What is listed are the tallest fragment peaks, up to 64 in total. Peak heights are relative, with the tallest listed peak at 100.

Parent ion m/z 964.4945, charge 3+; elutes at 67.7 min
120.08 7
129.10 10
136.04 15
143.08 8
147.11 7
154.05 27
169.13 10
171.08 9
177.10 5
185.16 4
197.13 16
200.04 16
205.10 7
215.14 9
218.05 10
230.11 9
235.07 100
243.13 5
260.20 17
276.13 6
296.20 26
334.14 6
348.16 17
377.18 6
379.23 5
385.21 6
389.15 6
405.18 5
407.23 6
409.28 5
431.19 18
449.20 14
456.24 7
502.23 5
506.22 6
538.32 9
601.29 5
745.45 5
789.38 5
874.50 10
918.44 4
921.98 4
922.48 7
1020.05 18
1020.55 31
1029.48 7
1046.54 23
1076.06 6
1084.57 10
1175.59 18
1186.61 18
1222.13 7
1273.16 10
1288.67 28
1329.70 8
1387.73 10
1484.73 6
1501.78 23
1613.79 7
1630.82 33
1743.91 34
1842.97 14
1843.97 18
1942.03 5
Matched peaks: y(1) +K = 147.11, y(2) +L = 260.20, y(6) = 745.45, y(7) +E = 874.50, y(9) +GD = 1046.54, y(10) +E = 1175.59, y(11) +L = 1288.67, y(12) +V = 1387.73, y(13) +N = 1501.78, y(14) +E = 1630.82, y(15) +I = 1743.91, y(16) +V = 1842.97, y(16)++ = 921.98, y(17) +V = 1942.03, y(18)++ +P = 1020.05, y(19)++ +E = 1084.57, y(21)++ +GF = 1186.61, y(22)++ +A = 1222.13, b(2) +SM[+15.9949] = 235.07, b(3) +I = 348.16, b(4) +T = 449.20, y(1)-H2O = 129.10, y(14)-NH3 = 1613.79, y(19)-NH3++ = 1076.06, b(2)-CH4SO = 171.08, b(4)-CH4SO = 385.21, b(4)-H2O = 431.19, b(5)-CH4SO = 456.24, b(5)-H2O = 502.23, b(8)-CH4SO = 789.38, internal PV-CO = 169.13, internal GF-CO = 177.10, internal PV = 197.13, internal GF = 205.10, internal IT = 215.14, internal TAG = 230.11, internal IE = 243.13, internal AGF = 276.13, internal PVV = 296.20, internal GFE = 334.14, internal TAGF = 377.18, internal AGFE = 405.18, internal PVVI = 409.28, internal PVVIE = 538.32, imm F = 120.08, y(16)++ M+1 = 922.48, y(18)++ M+1 = 1020.55, y(16) M+1 = 1843.97
Candidate peptides:
- SM[+15.9949]ITAGFEPVVIENVLEGDELRTDLK [99%]
Modified residues: oxidation on M2 | Monoisotopic mass: 2890.4634 Da | Intensity explained: 83% | Cleavages seen: 19 of 25 | From protein: O-phosphoseryl-tRNA(Sec) selenium transferase (SEPSECS, Q9HD40) | Species: Homo sapiens | Precursor neutral mass: 2890.462 Da | Residues the ladder does not order: S1-M2, G6-F7, G18-D19, L21-D24

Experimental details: In terms of species, the sample is from Homo sapiens. Conditions of this sample: clinical group: histologically normal; time: fetal; material: testis; extract: basic reversed-phase peptide fractionation; method: basic reversed-phase fractionation, LTQ Orbitrap Elite; fraction: 10. Protease used: trypsin. The data were collected using HCD fragmentation.